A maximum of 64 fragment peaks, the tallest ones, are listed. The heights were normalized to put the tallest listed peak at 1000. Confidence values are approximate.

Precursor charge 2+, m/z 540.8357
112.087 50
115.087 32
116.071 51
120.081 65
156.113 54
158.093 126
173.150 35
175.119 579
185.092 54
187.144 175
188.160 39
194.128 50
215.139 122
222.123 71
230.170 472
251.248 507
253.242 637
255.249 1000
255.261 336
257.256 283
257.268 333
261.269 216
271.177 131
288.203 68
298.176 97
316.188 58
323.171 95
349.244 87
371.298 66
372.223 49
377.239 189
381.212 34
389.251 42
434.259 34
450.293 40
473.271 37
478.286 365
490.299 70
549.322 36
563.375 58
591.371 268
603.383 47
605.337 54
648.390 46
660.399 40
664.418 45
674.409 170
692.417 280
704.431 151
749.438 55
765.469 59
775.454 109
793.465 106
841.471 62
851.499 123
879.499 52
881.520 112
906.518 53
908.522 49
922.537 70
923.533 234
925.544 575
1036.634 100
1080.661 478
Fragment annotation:
- 175.119: y1
- 288.203: y2
- 389.251: y3
- 490.299: y4
- 603.383: y5
- 704.431: y6
- 377.239: b1
- 478.286: b2
- 591.371: b3
- 692.417: b4
- 793.465: b5
- 158.093: y1-NH3
- 271.177: y2-NH3
- 372.223: y3-NH3
- 473.271: y4-NH3
- 674.409: b4-H2O
- 775.454: b5-H2O
- 349.244: a1
- 450.293: a2
- 563.375: a3
- 765.469: a5
- 1080.661: parent
- 298.176: TLT-H2O internal
- 316.188: TLT internal
- 112.087: imm. R-NH3
- 120.081: imm. F
- 230.170: tag ion
Rank 1: [TMT6plex]-FTLTTLR
Match probability: 99%
Precursor error: +2.5 ppm
Bonds covered: 6 of 6

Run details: The material is from Cyprinodon variegatus. The sample: run type: fraction series; material: liver; sex: male; TMT mix: 5 ethinyl estradiol 100 ng/L pools and 5 solvent control (DMSO) pools; time: 7 days exposure. Enzyme: trypsin. Instrument for these spectra: LTQ Orbitrap Elite.